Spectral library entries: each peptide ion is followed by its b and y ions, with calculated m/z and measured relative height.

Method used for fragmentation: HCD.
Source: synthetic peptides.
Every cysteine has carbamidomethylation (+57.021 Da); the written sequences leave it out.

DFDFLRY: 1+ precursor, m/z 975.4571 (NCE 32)
263.103 18 b2
338.182 5 y2
378.130 64 b3
451.266 6 y3
525.198 20 b4
598.335 100 y4
713.362 6 y5
794.383 16 b6
860.430 72 y6

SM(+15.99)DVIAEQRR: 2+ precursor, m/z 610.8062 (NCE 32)
175.119 38 y1
235.075 11 b2
330.183 3 y5^2+
350.102 16 b3
386.725 11 y6^2+
436.259 100 y7^2+
449.170 10 b4
459.279 15 y3
493.773 15 y8^2+
562.254 5 b5
567.290 8 y9^2+
659.358 11 y5
772.442 7 y6
986.538 7 y8
1046.494 3 b9

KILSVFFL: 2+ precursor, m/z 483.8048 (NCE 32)
132.102 87 y1
279.170 91 y2
355.270 12 b3
442.302 7 b4
541.371 58 b5
688.439 100 b6
835.508 38 b7

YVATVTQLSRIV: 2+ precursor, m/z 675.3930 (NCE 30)
118.086 2 y1
231.170 7 y2
263.139 75 b2
334.176 23 b3
387.271 9 y3
408.751 3 y7^2+
435.224 16 b4
458.285 1 y8^2+
474.303 26 y4
534.292 4 b5
560.311 3 b10^2+
587.388 22 y5
635.340 1 b6
715.446 25 y6
763.398 1 b7
816.494 100 y7
915.562 36 y8
1016.610 44 y9
1087.647 85 y10
1119.616 7 b10
1186.715 3 y11

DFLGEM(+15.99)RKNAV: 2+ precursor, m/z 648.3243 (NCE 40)
118.086 7 y1
189.123 8 y2
263.103 100 b2
303.166 2 y3
367.703 2 y6^2+
376.187 7 b3
431.261 7 y4
432.224 2 y7^2+
433.208 4 b4
460.735 8 y8^2+
517.277 7 y9^2+
587.362 11 y5
590.811 2 y10^2+
734.398 7 y6
863.440 4 y7
920.462 22 y8
1033.546 6 y9

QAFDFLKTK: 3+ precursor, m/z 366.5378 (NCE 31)
147.113 26 y1
200.103 3 b2
245.173 6 y4^2+
248.160 100 y2
318.708 28 y5^2+
376.255 83 y3
449.755 17 y7^2+
489.340 90 y4
636.408 64 y5
751.435 64 y6
898.503 3 y7